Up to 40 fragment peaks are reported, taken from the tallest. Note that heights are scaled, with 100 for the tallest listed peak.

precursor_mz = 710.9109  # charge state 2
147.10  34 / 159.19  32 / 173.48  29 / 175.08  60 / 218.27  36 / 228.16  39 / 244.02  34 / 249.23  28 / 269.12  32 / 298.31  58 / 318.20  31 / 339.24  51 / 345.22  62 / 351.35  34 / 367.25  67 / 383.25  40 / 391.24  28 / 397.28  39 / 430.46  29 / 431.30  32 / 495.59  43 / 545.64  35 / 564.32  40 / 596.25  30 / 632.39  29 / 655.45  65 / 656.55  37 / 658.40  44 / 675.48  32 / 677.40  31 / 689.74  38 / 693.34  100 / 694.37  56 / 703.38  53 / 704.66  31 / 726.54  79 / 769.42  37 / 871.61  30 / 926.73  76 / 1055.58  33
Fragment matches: y8 at 726.54; y10 at 926.73; b4 at 367.25; y7 at 655.45; a4 at 339.24; b6-H2O at 564.32; y7 13C at 656.55; y2 at 218.27; y1 at 147.10; b7-H2O at 677.40; y4 at 430.46
Likeliest peptide: (-17.03)-QGVVQSIAGPAVIAK [high]
PTMs: cyclisation to pyroglutamate on the N-terminus; Elemental formula: C64H109N17O19; Calculated mass: 1419.8086 Da; Intensity explained: 32%; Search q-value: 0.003; Neutral mass: 1419.807 Da; Order not shown by the fragments: Q1-V4, S6-I7, G9-A11, V12-I13

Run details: Digestion protease: trypsin. Fragment ions were generated by HCD. Expect fragment mass errors of up to 0.5 m/z.